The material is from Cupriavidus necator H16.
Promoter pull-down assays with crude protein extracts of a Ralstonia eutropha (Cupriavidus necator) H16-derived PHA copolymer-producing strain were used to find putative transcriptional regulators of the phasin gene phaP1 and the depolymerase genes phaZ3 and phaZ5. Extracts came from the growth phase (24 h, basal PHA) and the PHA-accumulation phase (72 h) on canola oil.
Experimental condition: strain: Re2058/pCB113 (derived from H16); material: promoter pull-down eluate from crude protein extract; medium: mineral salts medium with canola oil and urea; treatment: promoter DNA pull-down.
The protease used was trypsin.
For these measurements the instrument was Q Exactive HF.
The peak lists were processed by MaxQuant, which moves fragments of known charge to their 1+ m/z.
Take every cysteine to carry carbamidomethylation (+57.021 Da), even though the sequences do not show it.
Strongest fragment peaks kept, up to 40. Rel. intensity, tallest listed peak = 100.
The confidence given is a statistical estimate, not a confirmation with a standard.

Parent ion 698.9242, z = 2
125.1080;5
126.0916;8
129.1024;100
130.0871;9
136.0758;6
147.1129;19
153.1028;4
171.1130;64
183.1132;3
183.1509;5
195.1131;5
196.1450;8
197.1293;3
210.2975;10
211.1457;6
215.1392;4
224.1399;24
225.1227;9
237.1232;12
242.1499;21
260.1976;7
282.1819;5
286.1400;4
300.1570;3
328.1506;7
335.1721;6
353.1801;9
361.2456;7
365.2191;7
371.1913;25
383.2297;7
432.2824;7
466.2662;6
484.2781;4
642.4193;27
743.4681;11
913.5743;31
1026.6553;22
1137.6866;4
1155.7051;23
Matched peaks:
m/z 147.1129: y1
m/z 260.1976: y2
m/z 361.2456: y3
m/z 432.2824: y4
m/z 642.4193: y6
m/z 743.4681: y7
m/z 913.5743: y9
m/z 1026.6553: y10
m/z 1155.7051: y11
m/z 242.1499: b2
m/z 371.1913: b3
m/z 484.2781: b4
m/z 129.1024: y1-H2O
m/z 130.0871: y1-NH3
m/z 1137.6866: y11-H2O
m/z 224.1399: b2-H2O
m/z 225.1227: b2-NH3
m/z 353.1801: b3-H2O
m/z 466.2662: b4-H2O
m/z 171.1130: LG internal
m/z 183.1509: PL-CO internal
m/z 197.1293: LT-H2O internal
m/z 211.1457: PL internal
m/z 215.1392: LT internal
m/z 282.1819: PLA internal
m/z 300.1570: ELG internal
m/z 383.2297: TPLA internal
Rank 1: [Acetyl]-AKELGLTPLATIK (confidence 0.80); alternatively something else (confidence 0.20)
Measured neutral mass: 1395.834 Da